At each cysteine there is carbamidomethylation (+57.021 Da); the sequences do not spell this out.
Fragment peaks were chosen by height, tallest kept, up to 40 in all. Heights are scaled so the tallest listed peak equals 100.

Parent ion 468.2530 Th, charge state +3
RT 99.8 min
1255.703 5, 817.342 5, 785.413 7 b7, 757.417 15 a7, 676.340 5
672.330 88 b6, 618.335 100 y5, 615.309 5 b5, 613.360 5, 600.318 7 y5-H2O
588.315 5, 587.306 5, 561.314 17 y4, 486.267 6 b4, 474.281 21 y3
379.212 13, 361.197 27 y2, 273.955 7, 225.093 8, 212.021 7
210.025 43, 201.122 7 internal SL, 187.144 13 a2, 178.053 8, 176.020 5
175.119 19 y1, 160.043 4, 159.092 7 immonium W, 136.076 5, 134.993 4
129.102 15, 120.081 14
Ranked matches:
1. TIRDEGIGSLWR (high, 99%)
Modified residues: none | Calculated mass: 1401.7365 Da | Intensity explained: 68% | Backbone bonds with an ion: 8 of 11 | Neutral mass: 1401.737 Da | Order not shown by the fragments: T1-D4

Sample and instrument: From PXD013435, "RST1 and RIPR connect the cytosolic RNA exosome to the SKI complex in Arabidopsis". Organism(s): Arabidopsis thaliana. Co-immunoprecipitation proteomics in Arabidopsis flower buds to identify partners of the cytosolic RNA exosome. GFP-tagged RST1, RIPR, RRP41, RRP45B/CER7 and RRP45A were used as baits, compared with control IPs (wild type or free GFP with anti-GFP antibodies, and anti-HA IPs). Conditions of this sample: strain: Col-0; material: flower buds. Protease used: trypsin. Analysis was carried out on Q Exactive.